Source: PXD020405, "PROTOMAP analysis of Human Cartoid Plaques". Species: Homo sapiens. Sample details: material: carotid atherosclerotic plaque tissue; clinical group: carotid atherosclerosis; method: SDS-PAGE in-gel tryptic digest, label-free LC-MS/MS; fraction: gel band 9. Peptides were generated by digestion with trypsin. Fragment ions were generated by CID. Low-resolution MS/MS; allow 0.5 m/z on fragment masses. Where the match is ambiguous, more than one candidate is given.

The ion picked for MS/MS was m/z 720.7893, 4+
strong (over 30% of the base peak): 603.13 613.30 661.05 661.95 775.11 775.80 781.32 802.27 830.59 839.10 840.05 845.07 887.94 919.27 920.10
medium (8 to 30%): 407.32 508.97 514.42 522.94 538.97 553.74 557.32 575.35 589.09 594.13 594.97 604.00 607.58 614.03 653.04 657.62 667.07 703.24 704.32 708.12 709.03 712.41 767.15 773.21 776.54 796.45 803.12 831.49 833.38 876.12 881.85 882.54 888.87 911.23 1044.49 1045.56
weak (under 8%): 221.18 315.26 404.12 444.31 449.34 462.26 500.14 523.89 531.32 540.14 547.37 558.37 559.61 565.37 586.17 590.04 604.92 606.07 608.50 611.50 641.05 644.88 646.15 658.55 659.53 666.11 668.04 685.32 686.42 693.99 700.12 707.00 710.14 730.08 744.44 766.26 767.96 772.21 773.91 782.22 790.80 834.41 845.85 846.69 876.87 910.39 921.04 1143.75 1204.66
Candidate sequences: {"GYEQSEHNVC[Carbamidomethyl]QDIDEC[Carbamidomethyl]TAGTHNC[Carbamidomethyl]R": 0.99}
Modifications: carbamidomethylation on C10, carbamidomethylation on C16 and carbamidomethylation on C23
Error: -0.4 ppm
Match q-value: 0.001
Protein: EGF-containing fibulin-like extracellular matrix protein 1 (EFEMP1, Q12805)
Position in protein: 162-185
Measured neutral mass: 2879.128 Da
Cleavage: one end was not made by the enzyme
Annotation:
ion	m/z
b2+	221.18
y3+	449.34
b9++	522.94
y9++	538.97
b5+	565.37
y4+	586.17
b10++ or y10++	603.13
y15+++	613.30
y11++	661.05
b11++	667.07
y6+	744.44
y13++	775.11
b13++	781.32
y14++	839.10
y15++	919.27
b9+	1044.49
b9+ M+1	1045.56
b10+	1204.66